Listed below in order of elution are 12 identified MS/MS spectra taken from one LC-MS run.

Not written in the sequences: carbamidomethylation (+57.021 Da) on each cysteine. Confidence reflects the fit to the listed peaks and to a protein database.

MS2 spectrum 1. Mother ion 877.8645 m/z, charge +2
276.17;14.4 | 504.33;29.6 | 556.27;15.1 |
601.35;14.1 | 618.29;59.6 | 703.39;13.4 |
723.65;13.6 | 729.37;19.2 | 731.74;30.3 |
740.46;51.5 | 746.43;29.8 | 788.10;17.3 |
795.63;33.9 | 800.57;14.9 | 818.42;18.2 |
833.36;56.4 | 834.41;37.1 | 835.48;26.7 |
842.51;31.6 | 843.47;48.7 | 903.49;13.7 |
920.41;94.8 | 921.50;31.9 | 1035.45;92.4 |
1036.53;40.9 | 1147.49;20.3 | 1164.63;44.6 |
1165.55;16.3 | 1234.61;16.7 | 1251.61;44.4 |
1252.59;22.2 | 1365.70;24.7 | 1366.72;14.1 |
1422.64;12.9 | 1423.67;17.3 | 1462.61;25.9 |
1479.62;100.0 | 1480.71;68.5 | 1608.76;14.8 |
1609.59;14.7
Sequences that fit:
1. FQGGNSEDSSQNNQDK | near certain
Backbone bonds with an ion: 10 of 15
Annotation: b2+ (276.17), b5+ or y4+ (504.33), y5-NH3+ (601.35), y5+ (618.29), b7-NH3+ (703.39), y6-NH3+ (729.37), y14++ (740.46), y6+ (746.43), b8-NH3+ (818.42), y7+ (833.36), y7+ 13C (834.41), y8-NH3+ (903.49), y8+ (920.41), y8+ 13C (921.50), y9+ (1035.45), y9+ 13C (1036.53), y10-NH3+ (1147.49), y10+ (1164.63), y10+ 13C (1165.55), b12-NH3+ or y11-NH3+ (1234.61), y11+ (1251.61), y11+ 13C (1252.59), y12+ or b13+ (1365.70), y13+ (1422.64), y14-NH3+ (1462.61), y14+ (1479.62), y14+ 13C (1480.71), b15+ (1608.76), b15+ 13C (1609.59)

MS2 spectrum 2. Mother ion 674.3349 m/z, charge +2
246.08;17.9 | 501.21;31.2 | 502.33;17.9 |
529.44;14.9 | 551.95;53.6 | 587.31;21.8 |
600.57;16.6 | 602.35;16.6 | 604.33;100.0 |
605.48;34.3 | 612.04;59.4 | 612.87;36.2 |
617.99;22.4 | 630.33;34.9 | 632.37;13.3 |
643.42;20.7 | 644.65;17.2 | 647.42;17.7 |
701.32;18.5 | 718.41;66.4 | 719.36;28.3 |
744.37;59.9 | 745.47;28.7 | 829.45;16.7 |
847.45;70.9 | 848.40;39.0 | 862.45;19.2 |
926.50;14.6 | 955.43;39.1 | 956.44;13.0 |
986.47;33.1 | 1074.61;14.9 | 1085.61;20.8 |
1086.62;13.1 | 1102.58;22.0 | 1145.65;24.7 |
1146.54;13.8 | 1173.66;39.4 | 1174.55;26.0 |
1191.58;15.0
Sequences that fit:
1. MNVRENPNFAR | near certain
Backbone bonds with an ion: 6 of 10
Annotation: b2+ (246.08), b4+ (501.21), y9++ or b9++ (551.95), y5-NH3+ or b10++ (587.31), a5+ (602.35), y5+ (604.33), y5+ 13C (605.48), b5+ (630.33), y6-NH3+ (701.32), y6+ (718.41), y6+ 13C (719.36), b6+ (744.37), b6+ 13C (745.47), y7-H2O+ (829.45), y7+ (847.45), y7+ 13C (848.40), b8+ (955.43), b8+ 13C (956.44), y8-NH3+ (986.47), y9-NH3+ (1085.61), y9-NH3+ 13C (1086.62), y9+ or b9+ (1102.58), b10+ (1173.66), b10+ 13C (1174.55)

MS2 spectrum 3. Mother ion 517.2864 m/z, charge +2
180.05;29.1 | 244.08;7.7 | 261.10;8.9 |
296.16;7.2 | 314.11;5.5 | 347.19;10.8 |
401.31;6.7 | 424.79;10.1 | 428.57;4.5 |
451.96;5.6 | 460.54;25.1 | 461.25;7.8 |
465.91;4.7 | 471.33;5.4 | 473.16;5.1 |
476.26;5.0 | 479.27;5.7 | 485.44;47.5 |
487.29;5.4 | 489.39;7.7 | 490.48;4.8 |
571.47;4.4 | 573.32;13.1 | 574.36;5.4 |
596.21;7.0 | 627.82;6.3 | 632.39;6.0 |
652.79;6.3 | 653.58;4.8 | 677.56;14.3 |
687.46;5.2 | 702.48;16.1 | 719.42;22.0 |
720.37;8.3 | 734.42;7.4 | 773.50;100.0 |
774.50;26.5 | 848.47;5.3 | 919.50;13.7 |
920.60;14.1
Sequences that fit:
1. LM(ox)AELIAEK | very likely
Backbone bonds with an ion: 6 of 8
Annotation: b2+ (261.10), b3-H2O+ (314.11), y3+ (347.19), y4+ (460.54), b4+ (461.25), y5+ (573.32), b6+ (687.46), y6+ (702.48), y7+ (773.50), y7+ 13C (774.50), y8+ (920.60)

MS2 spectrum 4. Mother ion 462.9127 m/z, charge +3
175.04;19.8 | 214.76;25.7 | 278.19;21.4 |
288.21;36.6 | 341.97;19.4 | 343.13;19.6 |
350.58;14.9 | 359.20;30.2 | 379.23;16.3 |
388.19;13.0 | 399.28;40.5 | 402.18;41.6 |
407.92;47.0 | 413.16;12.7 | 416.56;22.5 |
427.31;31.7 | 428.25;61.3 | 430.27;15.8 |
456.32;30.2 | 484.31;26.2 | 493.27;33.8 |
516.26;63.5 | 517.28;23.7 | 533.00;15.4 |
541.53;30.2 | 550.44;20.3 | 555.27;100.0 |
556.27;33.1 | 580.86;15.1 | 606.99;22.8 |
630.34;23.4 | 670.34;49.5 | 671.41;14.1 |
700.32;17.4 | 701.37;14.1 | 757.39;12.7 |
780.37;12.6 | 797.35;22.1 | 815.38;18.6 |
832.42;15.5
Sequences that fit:
1. RWLVDSNNNIR | near certain
Backbone bonds with an ion: 9 of 10
Annotation: y1+ (175.04), b4++ (278.19), y2+ (288.21), b2+ (343.13), y6++ (359.20), b6++ (379.23), y3+ (402.18), y7++ (416.56), b7-H2O++ (427.31), a3+ (428.25), b3+ (456.32), b8-H2O++ (484.31), b8++ (493.27), y4+ (516.26), y4+ 13C (517.28), b9++ (550.44), b4+ (555.27), b4+ 13C (556.27), b10++ or y10-H2O++ (606.99), y5+ (630.34), b5+ (670.34), b5+ 13C (671.41), y6-NH3+ (700.32), b6+ (757.39), y7-NH3+ (815.38), y7+ (832.42)

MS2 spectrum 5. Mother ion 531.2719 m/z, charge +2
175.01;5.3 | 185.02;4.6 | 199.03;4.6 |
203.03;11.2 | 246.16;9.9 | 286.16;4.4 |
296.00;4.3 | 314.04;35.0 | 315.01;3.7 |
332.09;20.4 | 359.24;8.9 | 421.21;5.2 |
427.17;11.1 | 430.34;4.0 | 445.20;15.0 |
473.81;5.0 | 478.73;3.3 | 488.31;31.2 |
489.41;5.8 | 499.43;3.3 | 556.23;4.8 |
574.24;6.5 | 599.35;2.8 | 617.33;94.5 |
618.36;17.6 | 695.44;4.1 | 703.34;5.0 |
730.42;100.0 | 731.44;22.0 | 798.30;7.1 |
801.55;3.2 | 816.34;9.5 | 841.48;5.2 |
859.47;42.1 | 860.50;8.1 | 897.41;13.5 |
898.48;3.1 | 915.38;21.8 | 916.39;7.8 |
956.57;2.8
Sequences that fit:
1. DSELEELVK | near certain
Backbone bonds with an ion: 8 of 8
Annotation: a2+ (175.01), b2-H2O+ (185.02), b2+ (203.03), y2+ (246.16), b3-H2O+ (314.04), b3+ (332.09), y3+ (359.24), y7-H2O++ (421.21), b4-H2O+ (427.17), y7++ (430.34), b4+ (445.20), y8++ (473.81), y4+ (488.31), y4+ 13C (489.41), b5-H2O+ (556.23), b5+ (574.24), y5-H2O+ (599.35), y5+ (617.33), y5+ 13C (618.36), b6+ (703.34), y6+ (730.42), y6+ 13C (731.44), b7-H2O+ (798.30), b7+ (816.34), y7-H2O+ (841.48), y7+ (859.47), y7+ 13C (860.50), b8-H2O+ (897.41), b8-H2O+ 13C (898.48), b8+ (915.38), b8+ 13C (916.39)

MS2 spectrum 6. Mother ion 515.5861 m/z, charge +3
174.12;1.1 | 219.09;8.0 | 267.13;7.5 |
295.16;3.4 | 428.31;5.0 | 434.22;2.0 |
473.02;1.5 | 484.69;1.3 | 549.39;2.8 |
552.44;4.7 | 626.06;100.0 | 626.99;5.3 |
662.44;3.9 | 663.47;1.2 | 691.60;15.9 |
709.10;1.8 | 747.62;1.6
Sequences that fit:
1. YMFDRGILDSAEK | near certain
Backbone bonds with an ion: 6 of 12
Annotation: a2+ (267.13), b2+ (295.16), y4+ (434.22), y5+ (549.39), y10++ (552.44), y11++ (626.06), y6+ (662.44), y6+ 13C (663.47), y12++ (691.60)

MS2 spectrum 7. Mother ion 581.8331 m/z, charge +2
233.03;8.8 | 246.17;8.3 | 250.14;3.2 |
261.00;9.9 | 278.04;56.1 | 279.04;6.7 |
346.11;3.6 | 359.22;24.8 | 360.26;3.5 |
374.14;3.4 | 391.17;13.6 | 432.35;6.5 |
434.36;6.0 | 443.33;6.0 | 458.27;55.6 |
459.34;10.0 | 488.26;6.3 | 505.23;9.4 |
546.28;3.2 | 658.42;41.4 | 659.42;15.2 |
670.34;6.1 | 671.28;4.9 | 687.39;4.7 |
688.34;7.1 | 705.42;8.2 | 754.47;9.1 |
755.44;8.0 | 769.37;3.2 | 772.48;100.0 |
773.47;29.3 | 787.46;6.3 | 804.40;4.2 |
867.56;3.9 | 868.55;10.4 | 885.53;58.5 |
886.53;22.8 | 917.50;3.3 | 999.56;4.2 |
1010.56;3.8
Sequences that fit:
1. YNINSIVLAR | near certain
Backbone bonds with an ion: 7 of 9
Annotation: y2+ (246.17), a2+ (250.14), b2-NH3+ (261.00), b2+ (278.04), y3+ (359.22), y3+ 13C (360.26), b3-NH3+ (374.14), b3+ (391.17), y8++ (443.33), y4+ (458.27), y4+ 13C (459.34), b4-NH3+ (488.26), b4+ (505.23), y6+ (658.42), y6+ 13C (659.42), b6-H2O+ (687.39), b6-NH3+ (688.34), b6+ (705.42), y7-H2O+ (754.47), y7+ (772.48), y7+ 13C (773.47), b7-NH3+ (787.46), b7+ (804.40), y8-H2O+ (867.56), y8-NH3+ (868.55), y8+ (885.53), y8+ 13C (886.53), b8+ (917.50), y9+ (999.56)

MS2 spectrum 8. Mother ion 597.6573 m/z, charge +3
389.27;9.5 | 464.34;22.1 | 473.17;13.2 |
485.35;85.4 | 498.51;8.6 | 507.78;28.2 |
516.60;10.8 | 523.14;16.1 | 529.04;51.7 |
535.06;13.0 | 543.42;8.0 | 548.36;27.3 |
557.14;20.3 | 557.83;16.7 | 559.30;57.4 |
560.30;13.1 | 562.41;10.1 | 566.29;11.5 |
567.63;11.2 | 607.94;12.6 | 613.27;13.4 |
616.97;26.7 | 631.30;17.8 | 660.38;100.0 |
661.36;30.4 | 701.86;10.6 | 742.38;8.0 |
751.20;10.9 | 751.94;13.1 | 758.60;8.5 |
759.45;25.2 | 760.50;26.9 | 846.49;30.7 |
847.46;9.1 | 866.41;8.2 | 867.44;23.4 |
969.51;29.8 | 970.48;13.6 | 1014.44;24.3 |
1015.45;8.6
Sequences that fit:
1. IGTPYVENASVTGIIEK | very likely
Backbone bonds with an ion: 7 of 16
Annotation: y3+ (389.27), b9-H2O++ (464.34), b9++ (473.17), y10++ or b10++ (516.60), y5+ (559.30), y5+ 13C (560.30), b11++ (566.29), b12-H2O++ (607.94), b6-H2O+ (613.27), b12++ (616.97), b6+ (631.30), y6+ (660.38), y6+ 13C (661.36), b14++ (701.86), b7-H2O+ or y7-NH3+ (742.38), b15++ (758.60), y7+ (759.45), y14++ or b7+ (760.50), y8+ (846.49), y8+ 13C (847.46), b10-H2O+ or y10-NH3+ (1014.44)

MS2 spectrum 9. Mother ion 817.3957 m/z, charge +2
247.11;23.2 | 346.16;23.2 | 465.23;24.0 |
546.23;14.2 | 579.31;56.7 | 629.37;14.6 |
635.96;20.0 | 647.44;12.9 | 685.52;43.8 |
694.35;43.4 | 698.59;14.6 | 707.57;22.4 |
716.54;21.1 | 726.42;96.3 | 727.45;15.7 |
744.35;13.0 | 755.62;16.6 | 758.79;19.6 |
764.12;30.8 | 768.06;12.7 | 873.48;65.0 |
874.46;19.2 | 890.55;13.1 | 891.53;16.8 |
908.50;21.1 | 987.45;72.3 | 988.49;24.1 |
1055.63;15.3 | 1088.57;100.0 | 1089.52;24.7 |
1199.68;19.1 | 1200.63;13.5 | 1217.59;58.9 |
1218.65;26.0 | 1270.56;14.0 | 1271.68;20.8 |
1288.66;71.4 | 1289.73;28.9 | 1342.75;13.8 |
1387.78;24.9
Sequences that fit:
1. VFVAETNFFNSSGSK | near certain
Backbone bonds with an ion: 10 of 14
Annotation: b2+ (247.11), b3+ (346.16), y5+ (465.23), b5+ (546.23), y6+ (579.31), b6-H2O+ (629.37), y12-H2O++ (635.96), b6+ (647.44), y13-H2O++ (685.52), y13++ (694.35), y7+ (726.42), y7+ 13C (727.45), b7-NH3+ (744.35), y14++ (768.06), y8+ (873.48), y8+ 13C (874.46), b8-H2O+ (890.55), b8-NH3+ (891.53), b8+ (908.50), y9+ (987.45), y9+ 13C (988.49), b9+ (1055.63), y10+ (1088.57), y10+ 13C (1089.52), y11+ (1217.59), y11+ 13C (1218.65), y12-H2O+ (1270.56), y12-NH3+ (1271.68), y12+ (1288.66), y12+ 13C (1289.73), y13+ (1387.78)

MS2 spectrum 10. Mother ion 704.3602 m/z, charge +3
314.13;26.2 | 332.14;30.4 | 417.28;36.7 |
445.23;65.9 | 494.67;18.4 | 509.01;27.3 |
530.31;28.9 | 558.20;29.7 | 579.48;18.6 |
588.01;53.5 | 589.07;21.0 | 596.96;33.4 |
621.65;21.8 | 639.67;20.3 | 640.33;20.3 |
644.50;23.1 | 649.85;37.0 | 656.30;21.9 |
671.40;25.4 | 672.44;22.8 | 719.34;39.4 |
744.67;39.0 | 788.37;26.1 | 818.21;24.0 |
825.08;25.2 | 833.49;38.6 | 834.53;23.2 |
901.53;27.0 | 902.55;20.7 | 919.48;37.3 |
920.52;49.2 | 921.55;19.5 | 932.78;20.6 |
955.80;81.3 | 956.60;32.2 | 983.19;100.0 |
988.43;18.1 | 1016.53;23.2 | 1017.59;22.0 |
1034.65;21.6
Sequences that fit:
1. AGTNDFISLSANSEPSFLIK | very likely
Backbone bonds with an ion: 6 of 19
Annotation: y7++ (417.28), b11-H2O++ (530.31), y11++ (596.96), b13++ (639.67), y12-H2O++ (644.50), b7+ (719.34), b8-H2O+ (788.37), y7+ (833.49), y7+ 13C (834.53), b9-H2O+ (901.53), b9+ (919.48), y8+ (920.52), y8+ 13C (921.55), b19++ (983.19), b10-H2O+ (988.43), y9-H2O+ (1016.53), y9+ (1034.65)

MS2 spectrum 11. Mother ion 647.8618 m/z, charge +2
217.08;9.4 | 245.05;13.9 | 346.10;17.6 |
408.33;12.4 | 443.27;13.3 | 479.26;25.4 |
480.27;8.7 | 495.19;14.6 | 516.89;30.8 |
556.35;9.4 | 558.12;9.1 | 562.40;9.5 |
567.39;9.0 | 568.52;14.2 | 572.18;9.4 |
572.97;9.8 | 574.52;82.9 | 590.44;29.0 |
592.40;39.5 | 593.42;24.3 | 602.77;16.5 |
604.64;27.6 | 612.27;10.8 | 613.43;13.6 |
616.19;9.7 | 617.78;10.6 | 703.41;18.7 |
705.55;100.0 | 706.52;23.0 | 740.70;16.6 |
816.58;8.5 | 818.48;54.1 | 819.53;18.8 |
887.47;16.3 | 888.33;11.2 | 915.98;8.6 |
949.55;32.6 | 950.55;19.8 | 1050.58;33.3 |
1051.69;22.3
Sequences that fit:
1. FPTMIILAFNK | very likely
Backbone bonds with an ion: 8 of 10
Annotation: a2+ (217.08), b2+ (245.05), b3+ (346.10), y3+ (408.33), y4+ (479.26), y4+ 13C (480.27), y9-H2O++ (516.89), y10++ (574.52), b5+ (590.44), y5+ (592.40), b6+ (703.41), y6+ (705.55), y6+ 13C (706.52), b7+ (816.58), y7+ (818.48), y7+ 13C (819.53), b8+ (887.47), b8+ 13C (888.33), y8+ (949.55), y8+ 13C (950.55), y9+ (1050.58), y9+ 13C (1051.69)

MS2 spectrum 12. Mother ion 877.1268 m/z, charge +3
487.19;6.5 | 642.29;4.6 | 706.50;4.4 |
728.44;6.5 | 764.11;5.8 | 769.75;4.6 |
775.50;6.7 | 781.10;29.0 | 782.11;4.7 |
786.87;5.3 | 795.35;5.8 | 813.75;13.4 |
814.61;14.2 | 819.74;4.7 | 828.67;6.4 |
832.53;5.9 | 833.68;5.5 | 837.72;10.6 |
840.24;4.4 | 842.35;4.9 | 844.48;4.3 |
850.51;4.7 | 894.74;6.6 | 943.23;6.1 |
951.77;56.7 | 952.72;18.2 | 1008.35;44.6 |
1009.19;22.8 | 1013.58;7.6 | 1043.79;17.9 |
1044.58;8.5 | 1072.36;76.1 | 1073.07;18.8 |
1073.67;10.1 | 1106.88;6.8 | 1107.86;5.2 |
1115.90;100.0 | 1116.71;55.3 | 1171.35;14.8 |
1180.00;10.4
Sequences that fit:
1. GDVQSGALNNFDTAFLSHIIVSPVK | very likely
Backbone bonds with an ion: 11 of 24
Annotation: b5+ (487.19), y6+ (642.29), y13++ (706.50), b8+ (728.44), y14++ (764.11), y22-H2O+++ or y22-NH3+++ (781.10), y15++ (837.72), b9+ (842.35), y16++ (894.74), y17++ (951.77), y18++ (1008.35), y19++ (1043.79), y20++ (1072.36), y21++ (1115.90), y22++ (1180.00)

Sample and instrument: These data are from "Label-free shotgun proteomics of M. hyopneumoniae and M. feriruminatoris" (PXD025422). The study's record names Mesomycoplasma hyopneumoniae 232 and Mycoplasma feriruminatoris. Experimental condition: strain: 232; material: cells; medium: Hayflick medium without glucose with 0.5% sodium pyruvate; time: 48 h growth. The enzyme used for digestion was trypsin. Setup: LTQ Orbitrap Velos, CID. Fragments were measured at unit resolution, so match them within 0.5 m/z.